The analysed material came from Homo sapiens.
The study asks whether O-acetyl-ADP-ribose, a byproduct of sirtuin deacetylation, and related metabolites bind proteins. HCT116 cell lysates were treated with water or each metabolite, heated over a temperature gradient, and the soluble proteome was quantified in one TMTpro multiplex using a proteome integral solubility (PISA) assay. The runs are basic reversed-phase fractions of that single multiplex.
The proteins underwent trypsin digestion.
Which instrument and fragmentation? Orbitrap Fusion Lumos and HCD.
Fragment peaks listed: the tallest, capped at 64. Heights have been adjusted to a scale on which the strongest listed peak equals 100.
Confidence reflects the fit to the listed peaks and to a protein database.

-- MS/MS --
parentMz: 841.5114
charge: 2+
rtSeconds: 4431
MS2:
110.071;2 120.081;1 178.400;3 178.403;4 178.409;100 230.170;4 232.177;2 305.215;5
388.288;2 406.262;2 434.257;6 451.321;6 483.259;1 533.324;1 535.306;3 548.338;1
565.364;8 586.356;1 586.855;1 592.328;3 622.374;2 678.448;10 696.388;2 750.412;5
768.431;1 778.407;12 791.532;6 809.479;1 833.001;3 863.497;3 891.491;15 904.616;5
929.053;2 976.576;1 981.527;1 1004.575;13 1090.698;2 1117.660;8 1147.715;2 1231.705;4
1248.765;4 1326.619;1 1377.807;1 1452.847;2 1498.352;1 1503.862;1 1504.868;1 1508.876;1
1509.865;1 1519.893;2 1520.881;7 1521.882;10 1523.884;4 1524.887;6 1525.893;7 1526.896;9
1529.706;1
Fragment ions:
cleaved tag: 305.215
a1: 406.262
b1: 434.257
y1: 451.321
b2: 535.306
y2-NH3: 548.338
y2: 565.364
b3: 592.328
y3: 678.448
a4: 750.412
b4: 778.407
y4: 791.532
parent-NH3²⁺: 833.001
a5: 863.497
b5: 891.491
y5: 904.616
a6: 976.576
b6: 1004.575
y6: 1090.698
b7: 1117.660
y7: 1147.715
b8: 1231.705
y8: 1248.765
Leading candidate: (+304.21)-ETGWLLLNK(+304.21) [0.99]
Modifications: a TMTpro tag on the N-terminus and a TMTpro tag on K9 | Calculated mass: 1681.0060 Da | Error: +1.3 ppm | Matched intensity: 41% | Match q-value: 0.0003